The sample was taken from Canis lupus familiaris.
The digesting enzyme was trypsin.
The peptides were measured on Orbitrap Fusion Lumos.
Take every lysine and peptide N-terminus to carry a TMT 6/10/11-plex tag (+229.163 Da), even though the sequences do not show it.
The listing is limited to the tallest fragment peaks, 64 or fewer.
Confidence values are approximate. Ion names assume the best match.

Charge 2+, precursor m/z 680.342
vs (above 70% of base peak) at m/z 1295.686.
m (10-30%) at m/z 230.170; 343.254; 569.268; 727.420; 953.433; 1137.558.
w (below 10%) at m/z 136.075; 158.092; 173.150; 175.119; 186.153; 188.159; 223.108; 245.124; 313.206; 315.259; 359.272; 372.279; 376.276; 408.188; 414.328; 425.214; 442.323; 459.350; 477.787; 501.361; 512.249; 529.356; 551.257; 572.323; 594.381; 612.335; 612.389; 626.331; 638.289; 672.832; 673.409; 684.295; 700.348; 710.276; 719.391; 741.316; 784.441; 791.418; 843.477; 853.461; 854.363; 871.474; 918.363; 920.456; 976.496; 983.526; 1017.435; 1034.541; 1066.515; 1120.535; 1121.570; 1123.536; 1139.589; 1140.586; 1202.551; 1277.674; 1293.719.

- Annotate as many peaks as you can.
  175.119  y1 +R
425.214  y3 +YS
512.249  y4 +S
569.268  y5 +G
684.295  y6 +D
918.363  y8 +SM(ox)
1017.435  y9 +V
343.254  b1 +L
442.323  b2 +V
529.356  b3 +S
791.418  b5 +M(ox)D
158.092  y1-NH3
245.124  y2-NH3
408.188  y3-NH3
551.257  y5-H2O
854.363  y8-CH4SO
953.433  y9-CH4SO
612.389  b4-CH4SO
727.420  b5-CH4SO
784.441  b6-CH4SO
871.474  b7-CH4SO
1034.541  b8-CH4SO
1121.570  b9-CH4SO
315.259  a1
414.328  a2
501.361  a3
136.075  immonium Y
230.170  tag ion

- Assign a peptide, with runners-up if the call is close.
  LVSM(ox)DGSYSR (prob. 0.99)

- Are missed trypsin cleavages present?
  There are none.

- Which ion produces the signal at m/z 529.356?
  At m/z 529.356: b3, corresponding to the first 3 residues (LVS), charge 1+.

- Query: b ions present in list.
  b1, b2, b3 and b5.

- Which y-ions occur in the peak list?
  y1, y3, y4, y5, y6, y8 and y9.